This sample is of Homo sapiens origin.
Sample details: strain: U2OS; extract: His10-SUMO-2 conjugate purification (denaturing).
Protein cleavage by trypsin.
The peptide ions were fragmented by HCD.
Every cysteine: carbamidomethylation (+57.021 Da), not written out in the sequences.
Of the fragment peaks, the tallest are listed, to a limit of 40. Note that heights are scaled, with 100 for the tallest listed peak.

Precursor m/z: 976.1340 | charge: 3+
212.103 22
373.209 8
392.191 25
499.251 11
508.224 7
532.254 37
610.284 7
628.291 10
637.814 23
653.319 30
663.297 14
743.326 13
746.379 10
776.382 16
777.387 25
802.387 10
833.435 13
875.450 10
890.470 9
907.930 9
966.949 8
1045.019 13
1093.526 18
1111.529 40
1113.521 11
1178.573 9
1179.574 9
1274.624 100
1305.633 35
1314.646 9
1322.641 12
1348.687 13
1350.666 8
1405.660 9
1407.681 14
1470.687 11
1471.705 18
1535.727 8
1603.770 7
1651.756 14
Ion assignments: 532.254 (y4), 663.297 (y5), 776.382 (y6), 875.450 (y7), 1274.624 (y12), 637.814 (y12^2+), 1405.660 (y13), 1603.770 (y15), 802.387 (y15^2+), 907.930 (y17^2+), 743.326 (b7), 1111.529 (b11), 1322.641 (b13), 1651.756 (b16), 508.224 (b5-17), 1093.526 (b11-18), 212.103 (internal-PN), 499.251 (internal-PGSSAV), 777.387 (y6 iso1)
Suggested sequence: QPMPASMPGTLPNPTMPGSSAVLMPMER picked at isotope +1 (highly likely, 90%)
Molecular formula: C124H205N33O38S5
Share of listed intensity explained: 59%
Bond coverage: 9 of 27
Protein match: Cyclic AMP-responsive element-binding protein 5 (CREB5, Q02930)
Location: 173-200
Taxon: Homo sapiens
Measured neutral mass: 2925.380 Da (M+1 peak)